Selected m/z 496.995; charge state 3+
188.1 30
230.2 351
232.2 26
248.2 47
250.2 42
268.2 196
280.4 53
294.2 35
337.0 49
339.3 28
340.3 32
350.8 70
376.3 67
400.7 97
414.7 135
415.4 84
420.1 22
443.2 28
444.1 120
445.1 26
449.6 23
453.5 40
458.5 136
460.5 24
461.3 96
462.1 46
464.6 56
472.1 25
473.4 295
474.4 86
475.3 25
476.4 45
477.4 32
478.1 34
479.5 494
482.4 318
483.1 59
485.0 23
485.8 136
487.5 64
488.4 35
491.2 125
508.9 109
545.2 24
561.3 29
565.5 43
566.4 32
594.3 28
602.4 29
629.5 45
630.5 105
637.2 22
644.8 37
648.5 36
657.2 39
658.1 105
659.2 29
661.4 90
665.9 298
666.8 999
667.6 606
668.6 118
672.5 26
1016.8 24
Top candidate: (+229.16)-K(+229.16)LQSTPK(+229.16), probable, 90%
Monoisotopic mass: 1487.9644 Da; Cleavages seen: 4 of 6; Protein: ATP-dependent RNA helicase DHX29 (DHX29, Q7Z478); Location: 555-561; Protein's organism: Homo sapiens; Order not shown by the fragments: K1-Q3
Fragment assignments: 376.3 = y1; 414.7 = b3 2+; 458.5 = b4 2+; 473.4 = y2; 474.4 = y2 M+1; 491.2 = parent-H2O 3+; 508.9 = b5 2+; 661.4 = y4; 672.5 = a2; 1016.8 = b5

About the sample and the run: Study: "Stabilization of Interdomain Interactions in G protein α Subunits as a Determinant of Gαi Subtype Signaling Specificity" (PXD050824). Sampled organism(s): Homo sapiens. The digestion used trypsin. The fragmentation method was CID, and the measurements were made on Orbitrap Fusion. Low-resolution MS/MS; allow 0.5 m/z on fragment masses.